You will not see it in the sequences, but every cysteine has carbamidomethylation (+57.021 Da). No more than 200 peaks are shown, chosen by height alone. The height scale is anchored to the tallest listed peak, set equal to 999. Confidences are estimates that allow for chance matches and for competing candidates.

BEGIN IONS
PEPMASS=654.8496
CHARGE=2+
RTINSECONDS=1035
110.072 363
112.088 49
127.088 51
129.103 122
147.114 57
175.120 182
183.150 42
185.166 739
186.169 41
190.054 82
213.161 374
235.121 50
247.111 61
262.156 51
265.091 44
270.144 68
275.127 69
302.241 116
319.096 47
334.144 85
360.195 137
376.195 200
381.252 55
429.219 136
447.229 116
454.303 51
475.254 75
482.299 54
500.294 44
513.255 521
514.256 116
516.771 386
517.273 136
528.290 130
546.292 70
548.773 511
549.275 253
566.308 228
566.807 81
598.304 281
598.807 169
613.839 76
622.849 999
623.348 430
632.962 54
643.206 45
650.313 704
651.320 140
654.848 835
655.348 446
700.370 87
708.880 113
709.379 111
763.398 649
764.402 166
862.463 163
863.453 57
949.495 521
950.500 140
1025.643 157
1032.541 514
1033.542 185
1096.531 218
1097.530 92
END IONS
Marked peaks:
* 175.120 = y_1 +R
* 262.156 = y_2 +S
* 376.195 = y_3 +N
* 513.255 = y_4 +H
* 650.313 = y_5 +H
* 763.398 = y_6 +L
* 862.463 = y_7 +V
* 949.495 = y_8 +S
* 475.254 = y_8^2
* 1096.531 = y_9 +M(+15.99)
* 548.773 = y_9^2
* 598.304 = y_10^2 +V
* 213.161 = b_2 +IV
* 360.195 = b_3 +M(+15.99)
* 447.229 = b_4 +S
* 546.292 = b_5 +V
* 1032.541 = y_9-CH4SO
* 516.771 = y_9-CH4SO^2
* 566.308 = y_10-CH4SO^2
* 429.219 = b_4-H2O
* 482.299 = b_5-CH4SO
* 528.290 = b_5-H2O
* 185.166 = a_2
* 622.849 = prec-CH4SO^2
* 654.848 = prec^2
* 247.111 = int(VM(+15.99))
* 275.127 = int(HH)
* 334.144 = int(VM(+15.99)S)
* 110.072 = Imm-H
* 112.088 = Imm-R-NH3
* 186.169 = a_2 isotope
* 514.256 = y_4 isotope
* 517.273 = y_9-CH4SO^2 isotope
* 549.275 = y_9^2 isotope
* 566.807 = y_10-CH4SO^2 isotope
* 598.807 = y_10^2 isotope
* 623.348 = prec-CH4SO^2 isotope
* 651.320 = y_5 isotope
* 655.348 = prec^2 isotope
* 764.402 = y_6 isotope
* 950.500 = y_8 isotope
* 1033.542 = y_9-CH4SO isotope
* 1097.530 = y_9 isotope
Match: IVM(+15.99)SVLHHNSR
Confidence in the match: 99%
Elemental formula: C55H93N19O16S | Theoretical neutral mass: 1307.6768 Da | Precursor mass error: +6.0 ppm | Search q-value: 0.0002 | Protein: Complement C2 (C2, A0A3Q2IDE0) | Species: Equus caballus | Stretches of unproven order: none

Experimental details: Sample species: Equus caballus. Sample details: material: airway mucus from bronchoalveolar lavage fluid; extract: Alcian Blue precipitated mucus pellet, FASP tryptic digest. Protease used: trypsin. The instrument in this experiment was Q Exactive HF; ions were fragmented by HCD.